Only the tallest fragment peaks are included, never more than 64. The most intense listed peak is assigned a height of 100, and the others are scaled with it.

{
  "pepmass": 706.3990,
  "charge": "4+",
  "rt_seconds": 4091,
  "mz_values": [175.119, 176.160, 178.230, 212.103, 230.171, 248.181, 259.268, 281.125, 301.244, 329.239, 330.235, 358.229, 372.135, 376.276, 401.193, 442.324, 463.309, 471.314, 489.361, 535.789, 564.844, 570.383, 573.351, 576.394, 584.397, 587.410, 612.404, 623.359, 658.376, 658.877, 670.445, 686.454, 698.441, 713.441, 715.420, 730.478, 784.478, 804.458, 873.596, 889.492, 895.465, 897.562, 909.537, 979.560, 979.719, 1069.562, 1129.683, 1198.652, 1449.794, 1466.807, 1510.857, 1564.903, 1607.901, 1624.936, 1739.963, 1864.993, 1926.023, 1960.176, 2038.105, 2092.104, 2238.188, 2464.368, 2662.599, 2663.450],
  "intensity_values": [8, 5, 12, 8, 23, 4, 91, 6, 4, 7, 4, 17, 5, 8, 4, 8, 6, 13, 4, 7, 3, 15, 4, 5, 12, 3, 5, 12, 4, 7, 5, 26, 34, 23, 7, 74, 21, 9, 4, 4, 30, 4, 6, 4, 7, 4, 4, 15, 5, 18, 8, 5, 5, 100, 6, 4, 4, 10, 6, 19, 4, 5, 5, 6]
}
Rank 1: [+229.1629]-QILEAIGEDPNREGLLDTPK[+229.1629]R
P(correct): 99%
Mods: a TMT 6/10/11-plex tag on the N-terminus and a TMT 6/10/11-plex tag on K20; Formula: C117[13C]8H210N32[15N]2O39; Calculated mass: 2821.5704 Da; Backbone bonds with an ion: 11 of 20; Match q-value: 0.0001; From protein: GTP cyclohydrolase 1 (folE, P19465); Residues: 15-35; Order not fixed by the main ion series: G7-E8, P10-L15, L16-D17, T18-K20
Fragment assignments:
175.119 y1
212.103 internal PN
230.171 whole tag
330.235 a1
358.229 b1
471.314 b2
584.397 b3
612.404 y3-NH3
713.441 b4
730.478 y4
784.478 b5
804.458 y12-NH3++
897.562 b6
1198.652 b9
1510.857 y11-NH3
1607.901 y12-NH3
1624.936 y12
1739.963 y13
1864.993 b15
1926.023 y15

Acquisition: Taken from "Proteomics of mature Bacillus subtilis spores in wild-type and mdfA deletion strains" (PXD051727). Sample origin: Bacillus subtilis PY79. Sample conditions: strain: PY79; material: mature spores; extract: high pH reversed-phase peptide fraction; fraction: 4. Enzyme: trypsin. Run on Orbitrap Fusion.